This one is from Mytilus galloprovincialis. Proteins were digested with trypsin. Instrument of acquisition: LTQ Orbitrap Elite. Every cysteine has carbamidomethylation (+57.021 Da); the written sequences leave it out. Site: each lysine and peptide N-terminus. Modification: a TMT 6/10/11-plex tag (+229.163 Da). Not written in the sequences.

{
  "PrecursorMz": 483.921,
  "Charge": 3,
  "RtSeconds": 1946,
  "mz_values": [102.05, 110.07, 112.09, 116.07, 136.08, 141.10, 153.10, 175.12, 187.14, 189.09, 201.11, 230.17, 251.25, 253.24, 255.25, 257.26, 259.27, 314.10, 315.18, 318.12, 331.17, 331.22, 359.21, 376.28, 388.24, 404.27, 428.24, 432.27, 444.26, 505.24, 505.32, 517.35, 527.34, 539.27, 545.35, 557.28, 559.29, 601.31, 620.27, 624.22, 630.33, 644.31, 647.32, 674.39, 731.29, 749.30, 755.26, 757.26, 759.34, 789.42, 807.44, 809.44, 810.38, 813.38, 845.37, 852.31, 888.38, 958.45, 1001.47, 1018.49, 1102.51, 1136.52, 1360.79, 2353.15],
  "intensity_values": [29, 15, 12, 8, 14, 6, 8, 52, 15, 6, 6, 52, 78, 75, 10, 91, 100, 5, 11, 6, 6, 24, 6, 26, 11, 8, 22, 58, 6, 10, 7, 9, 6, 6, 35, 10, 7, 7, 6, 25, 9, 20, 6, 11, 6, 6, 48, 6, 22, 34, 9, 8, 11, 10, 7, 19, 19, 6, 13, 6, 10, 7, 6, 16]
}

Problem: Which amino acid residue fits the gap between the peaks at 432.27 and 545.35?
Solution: The spacing of 113.08 matches leucine or isoleucine (L/I), whose residue mass is 113.08.

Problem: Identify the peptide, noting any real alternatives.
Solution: TTLEDSENRR, 0.99

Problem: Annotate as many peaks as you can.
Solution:
102.05: immonium E
112.09: immonium R-NH3
175.12: y1
230.17: whole tag
331.17: y5^2
331.22: b1
404.27: a2
428.24: y3-NH3
432.27: b2
517.35: a3
527.34: b3-H2O
545.35: b3
557.28: y4-NH3
644.31: y5-NH3
674.39: b4
759.34: y6-NH3
789.42: b5
888.38: y7-NH3
1001.47: y8-NH3
1018.49: y8
1102.51: b8-NH3

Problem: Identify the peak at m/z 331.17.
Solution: The annotation at m/z 331.17 is y5^2, which stands for the last 5 residues (SENRR), charge 2+.

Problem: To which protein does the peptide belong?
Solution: Uncharacterized protein (MGAL_10B048308, A0A8B6EZ72), residues 218 to 227.